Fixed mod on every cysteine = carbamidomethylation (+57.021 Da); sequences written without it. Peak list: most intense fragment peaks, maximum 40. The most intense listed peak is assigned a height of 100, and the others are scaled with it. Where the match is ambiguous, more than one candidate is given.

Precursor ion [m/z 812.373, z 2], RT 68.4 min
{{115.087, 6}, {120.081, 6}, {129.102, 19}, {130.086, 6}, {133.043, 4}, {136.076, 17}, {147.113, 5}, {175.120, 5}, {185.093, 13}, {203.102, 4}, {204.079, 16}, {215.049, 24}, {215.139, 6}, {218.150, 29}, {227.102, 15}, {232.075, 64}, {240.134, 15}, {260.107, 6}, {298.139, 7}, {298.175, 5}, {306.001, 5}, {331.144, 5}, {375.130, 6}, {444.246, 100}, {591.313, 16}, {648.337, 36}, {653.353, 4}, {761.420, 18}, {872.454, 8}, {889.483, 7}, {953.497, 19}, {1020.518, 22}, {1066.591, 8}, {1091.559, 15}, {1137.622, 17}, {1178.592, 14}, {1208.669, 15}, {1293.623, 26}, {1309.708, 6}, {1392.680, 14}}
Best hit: ACVDSAMQLGFPEAK (highly likely)
Modifications: only the fixed ones; Chemical formula: C69H110N18O23S2; Theoretical neutral mass: 1622.7433 Da; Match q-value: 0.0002; Protein match: Replication-associated recombination protein a rara (CD630_12760, Q18BE0); Protein positions: 300-314
Ion assignments:
{{115.087, 6} (unassigned), {120.081, 6} (Imm-F), {129.102, 19} (y1-H2O), {130.086, 6} (y1-NH3), {133.043, 4} (Imm-C(cam)), {136.076, 17} (unassigned), {147.113, 5} (y1), {175.120, 5} (unassigned), {185.093, 13} (unassigned), {203.102, 4} (unassigned), {204.079, 16} (a2), {215.049, 24} (unassigned), {215.139, 6} (unassigned), {218.150, 29} (y2), {227.102, 15} (internal PE), {232.075, 64} (b2), {240.134, 15} (unassigned), {260.107, 6} (internal CV), {298.139, 7} (internal PEA), {298.175, 5} (unassigned), {306.001, 5} (unassigned), {331.144, 5} (b3), {375.130, 6} (unassigned), {444.246, 100} (y4), {591.313, 16} (y5), {648.337, 36} (y6), {653.353, 4} (unassigned), {761.420, 18} (y7), {872.454, 8} (y8-NH3), {889.483, 7} (y8), {953.497, 19} (unassigned), {1020.518, 22} (y9), {1066.591, 8} (unassigned), {1091.559, 15} (y10), {1137.622, 17} (unassigned), {1178.592, 14} (y11), {1208.669, 15} (unassigned), {1293.623, 26} (y12), {1309.708, 6} (unassigned), {1392.680, 14} (y13)}

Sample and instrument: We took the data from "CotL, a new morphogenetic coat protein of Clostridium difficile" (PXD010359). The sample analysed here came from Clostridioides difficile 630. Sample details: strain: 630; material: spores; extract: total spore proteins, urea 8 M. Protease used: trypsin. Which instrument and fragmentation? Q Exactive HF and HCD.